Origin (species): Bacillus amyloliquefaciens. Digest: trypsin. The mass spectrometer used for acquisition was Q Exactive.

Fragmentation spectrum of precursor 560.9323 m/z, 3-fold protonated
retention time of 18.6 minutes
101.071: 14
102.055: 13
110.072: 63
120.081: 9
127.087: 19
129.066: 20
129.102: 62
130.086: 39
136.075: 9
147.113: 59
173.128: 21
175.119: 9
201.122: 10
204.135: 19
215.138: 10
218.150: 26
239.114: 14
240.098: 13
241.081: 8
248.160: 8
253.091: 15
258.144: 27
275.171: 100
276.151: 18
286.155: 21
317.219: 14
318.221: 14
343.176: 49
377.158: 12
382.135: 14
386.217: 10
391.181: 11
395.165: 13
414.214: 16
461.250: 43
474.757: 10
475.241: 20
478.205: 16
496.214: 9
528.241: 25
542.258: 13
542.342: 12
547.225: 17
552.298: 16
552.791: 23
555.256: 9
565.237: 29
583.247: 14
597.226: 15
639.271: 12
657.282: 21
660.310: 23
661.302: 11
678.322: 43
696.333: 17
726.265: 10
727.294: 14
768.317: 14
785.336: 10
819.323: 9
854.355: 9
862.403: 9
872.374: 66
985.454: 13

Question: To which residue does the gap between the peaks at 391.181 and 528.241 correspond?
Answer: A residue mass of 137.059, that of histidine (H), matches the observed gap of 137.060.

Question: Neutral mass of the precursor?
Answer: (m/z − 1.00728) × 3 = 1679.775 Da.

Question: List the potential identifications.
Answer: EQHTSIISQEHDEK, probability 0.99

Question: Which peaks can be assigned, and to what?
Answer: imm(Q) = 101.07 | a1 = 102.06 | imm(H) = 110.07 | y1-H2O = 129.10 | y1-NH3 = 130.09 | y1 = 147.11 | int(SI-CO) = 173.13 | int(SI) = 201.12 | int(HT) = 239.11 | b2-H2O = 240.10 | b2-NH3 = 241.08 | int(HD) = 253.09 | y2-H2O = 258.14 | y2 = 276.15 | b3-H2O = 377.16 | int(EHD) = 382.14 | y3 = 391.18 | b3 = 395.17 | b4-H2O = 478.21 | b4 = 496.21 | y4 = 528.24 | precursor-NH3+++ = 555.26 | b5-H2O = 565.24 | b5 = 583.25 | y5-H2O = 639.27 | y5 = 657.28 | b6-H2O = 678.32 | b6 = 696.33 | y6-NH3 = 768.32 | y6 = 785.34 | y7-H2O = 854.36 | y7 = 872.37 | y8 = 985.45

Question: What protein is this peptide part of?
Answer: DAK2 domain-containing protein (PV946_12575, A0AAP3YFT6), residues 314 to 327; it is shared, with other genes numbering 1.

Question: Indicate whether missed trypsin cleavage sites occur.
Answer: No missed cleavages.